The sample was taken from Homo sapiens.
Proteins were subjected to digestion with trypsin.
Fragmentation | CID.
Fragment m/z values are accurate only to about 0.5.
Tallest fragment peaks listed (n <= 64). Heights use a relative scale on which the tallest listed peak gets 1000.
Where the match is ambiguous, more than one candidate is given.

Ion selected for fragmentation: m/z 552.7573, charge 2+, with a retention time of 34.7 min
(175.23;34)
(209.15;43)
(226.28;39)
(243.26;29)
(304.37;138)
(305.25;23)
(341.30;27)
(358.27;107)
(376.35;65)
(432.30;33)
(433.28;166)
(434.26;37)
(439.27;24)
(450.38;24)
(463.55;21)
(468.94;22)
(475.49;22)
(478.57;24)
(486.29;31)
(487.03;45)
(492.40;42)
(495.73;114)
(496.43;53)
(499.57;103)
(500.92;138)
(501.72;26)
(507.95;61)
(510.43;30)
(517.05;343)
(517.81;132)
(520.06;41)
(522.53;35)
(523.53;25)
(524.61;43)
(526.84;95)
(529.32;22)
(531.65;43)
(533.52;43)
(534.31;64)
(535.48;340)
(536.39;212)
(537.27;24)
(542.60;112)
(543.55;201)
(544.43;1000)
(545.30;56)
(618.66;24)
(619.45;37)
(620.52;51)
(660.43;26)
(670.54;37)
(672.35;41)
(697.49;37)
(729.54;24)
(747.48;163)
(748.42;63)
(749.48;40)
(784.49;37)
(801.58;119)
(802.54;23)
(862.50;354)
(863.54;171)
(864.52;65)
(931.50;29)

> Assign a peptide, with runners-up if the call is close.
* NKDQWEER [high]

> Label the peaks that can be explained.
y1: 175.23
b2-17: 226.28
b2: 243.26
y2: 304.37
b3-17: 341.30
b3: 358.27
y3: 433.28
y3+i: 434.26
b4: 486.29
y7(2+): 495.73
y4: 619.45
b5: 672.35
y5-18: 729.54
y5: 747.48
y5+i: 748.42
b6-17: 784.49
b6: 801.58
b6+i: 802.54
y6: 862.50
y6+i: 863.54

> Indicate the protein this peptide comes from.
Moesin (MSN, P26038), residues 164 to 171.